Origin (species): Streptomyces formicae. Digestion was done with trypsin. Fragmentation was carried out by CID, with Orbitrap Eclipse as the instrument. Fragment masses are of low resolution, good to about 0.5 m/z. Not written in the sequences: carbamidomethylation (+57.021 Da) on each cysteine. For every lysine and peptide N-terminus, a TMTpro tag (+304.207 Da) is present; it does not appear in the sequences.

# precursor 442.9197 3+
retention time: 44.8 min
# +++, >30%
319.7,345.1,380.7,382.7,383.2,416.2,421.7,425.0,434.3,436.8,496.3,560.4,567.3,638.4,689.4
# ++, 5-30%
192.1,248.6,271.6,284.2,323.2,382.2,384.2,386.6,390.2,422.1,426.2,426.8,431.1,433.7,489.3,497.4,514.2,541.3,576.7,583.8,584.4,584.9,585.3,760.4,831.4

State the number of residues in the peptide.
It contains 10 residues.

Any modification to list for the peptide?
No modifications to list.

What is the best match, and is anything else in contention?
PSAEAALHAR
Posterior probability: 99%

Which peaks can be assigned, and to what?
383.2 = y3 | 380.7 = b5(2+) | 496.3 = y4 | 567.3 = y5 | 689.4 = b4 | 560.4 = b3 | 416.2 = b6(2+) | 319.7 = y6(2+) | 638.4 = y6 | 831.4 = b6 | 489.3 = b2 | 541.3 = b8(2+) | 760.4 = b5 | 497.4 = y4 isotope | 576.7 = b9(2+) | 284.2 = y5(2+)

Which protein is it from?
Multifunctional fusion protein (mtnB, A0A291Q4R2), residues 326 to 335.

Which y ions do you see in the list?
y3, y4, y5 and y6.

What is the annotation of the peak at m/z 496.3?
That peak, m/z 496.3, is y4: the last 4 residues (LHAR), charge 1+.

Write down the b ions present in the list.
b2, b3, b4, b5, b6, b8 and b9.